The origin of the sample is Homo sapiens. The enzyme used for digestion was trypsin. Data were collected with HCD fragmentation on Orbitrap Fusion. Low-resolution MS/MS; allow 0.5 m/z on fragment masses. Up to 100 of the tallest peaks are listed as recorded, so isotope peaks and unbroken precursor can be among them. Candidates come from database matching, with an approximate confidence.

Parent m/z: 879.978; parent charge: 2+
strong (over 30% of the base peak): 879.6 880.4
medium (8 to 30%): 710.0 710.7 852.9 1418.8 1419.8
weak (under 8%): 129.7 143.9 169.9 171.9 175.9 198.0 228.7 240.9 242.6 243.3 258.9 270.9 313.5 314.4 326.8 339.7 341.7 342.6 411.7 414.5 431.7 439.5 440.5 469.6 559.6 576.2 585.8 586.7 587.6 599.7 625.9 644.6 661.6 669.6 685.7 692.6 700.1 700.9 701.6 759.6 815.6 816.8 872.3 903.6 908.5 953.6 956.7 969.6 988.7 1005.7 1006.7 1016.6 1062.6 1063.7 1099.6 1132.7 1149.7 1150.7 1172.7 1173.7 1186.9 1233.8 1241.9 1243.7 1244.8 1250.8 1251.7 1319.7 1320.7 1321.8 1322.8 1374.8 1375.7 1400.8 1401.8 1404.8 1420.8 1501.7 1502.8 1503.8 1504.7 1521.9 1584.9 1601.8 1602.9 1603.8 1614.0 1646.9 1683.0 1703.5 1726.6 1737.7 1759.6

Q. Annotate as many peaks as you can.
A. 625.9 = y11++, 661.6 = y12++, 710.0 = y13++, 759.6 = y14++, 908.5 = y7+, 988.7 = y8-NH3+, 1005.7 = y8+, 1006.7 = y8+ iso1, 1062.6 = y9+, 1063.7 = y9+ iso1, 1132.7 = y10-NH3+, 1149.7 = y10+, 1150.7 = y10+ iso1, 1172.7 = a13+, 1233.8 = y11-NH3+, 1250.8 = y11+, 1251.7 = y11+ iso1, 1321.8 = y12+, 1322.8 = y12+ iso1, 1400.8 = y13-H2O+, 1401.8 = y13-NH3+, 1418.8 = y13+, 1419.8 = y13+ iso1, 1584.9 = b16+

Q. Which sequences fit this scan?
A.
#1 LGAVPATSGPTTFKQQR	near certain